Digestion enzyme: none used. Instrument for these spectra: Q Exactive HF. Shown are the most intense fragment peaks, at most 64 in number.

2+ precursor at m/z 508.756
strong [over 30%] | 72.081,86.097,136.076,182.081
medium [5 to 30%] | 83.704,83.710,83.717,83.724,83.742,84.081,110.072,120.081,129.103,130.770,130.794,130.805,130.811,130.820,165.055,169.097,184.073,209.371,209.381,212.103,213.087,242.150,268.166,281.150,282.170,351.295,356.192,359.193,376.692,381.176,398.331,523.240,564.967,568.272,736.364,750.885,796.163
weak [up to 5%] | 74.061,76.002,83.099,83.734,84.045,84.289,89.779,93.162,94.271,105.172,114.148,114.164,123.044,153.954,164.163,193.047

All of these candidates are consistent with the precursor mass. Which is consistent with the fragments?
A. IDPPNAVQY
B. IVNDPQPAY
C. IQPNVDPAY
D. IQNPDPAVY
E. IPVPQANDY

IQNPDPAVY, option D.

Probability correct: 0.99
Peak assignments:
182.081  y1
281.150  y2
242.150  b2
356.192  b3
568.272  b5
736.364  b7
169.097  int. PA
212.103  int. NP
213.087  int. PD
268.166  int. PAV
381.176  int. PDPA
72.081  imm. V
84.045  imm. Q-17
86.097  imm. L/I
136.076  imm. Y